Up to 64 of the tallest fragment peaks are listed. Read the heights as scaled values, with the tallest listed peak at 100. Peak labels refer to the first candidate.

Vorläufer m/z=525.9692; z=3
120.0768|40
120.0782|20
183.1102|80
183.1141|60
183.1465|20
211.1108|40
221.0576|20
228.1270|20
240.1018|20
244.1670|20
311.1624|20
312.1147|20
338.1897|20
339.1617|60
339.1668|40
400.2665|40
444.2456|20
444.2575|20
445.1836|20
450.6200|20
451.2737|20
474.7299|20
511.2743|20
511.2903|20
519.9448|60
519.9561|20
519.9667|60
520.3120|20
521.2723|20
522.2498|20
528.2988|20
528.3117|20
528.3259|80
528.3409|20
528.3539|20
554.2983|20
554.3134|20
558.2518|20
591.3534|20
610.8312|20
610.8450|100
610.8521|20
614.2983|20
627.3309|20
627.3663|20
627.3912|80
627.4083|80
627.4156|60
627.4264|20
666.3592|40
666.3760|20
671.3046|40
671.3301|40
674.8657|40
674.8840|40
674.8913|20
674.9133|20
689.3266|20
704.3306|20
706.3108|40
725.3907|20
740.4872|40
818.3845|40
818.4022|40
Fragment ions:
y2 +PK	244.1670
y3 +R	400.2665
y4 +Q	528.3259
y5 +V	627.3912
y6 +L	740.4872
y9^2 +M[Dioxidation]GF	554.2983
y10^2 +I	610.8450
y11^2 +Q	674.8657
b6	689.3266
y4-17	511.2903
y11-17^2	666.3592
b2-17	211.1108
b3-17	339.1668
b4-18	451.2737
b5-18	614.2983
b6-18	671.3301
b7-18	818.3845
precursor-18^3	519.9561
imm. F	120.0782
Best match: QVQIM[Dioxidation]GFLVQRPK
Estimated probability: 90%
PTMs: dioxidation on M5
Mass error: +16.2 ppm
Matched intensity: 36%
Cleavages seen: 9 of 12
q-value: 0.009
Neutral mass: 1574.886 Da
Residues the ladder does not order: Q1-V2, M5-G6, P12-K13

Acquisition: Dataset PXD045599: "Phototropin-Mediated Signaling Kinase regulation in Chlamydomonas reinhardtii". The sample under study is from Chlamydomonas reinhardtii. Protease: trypsin. The mass spectrometer was TripleTOF 5600.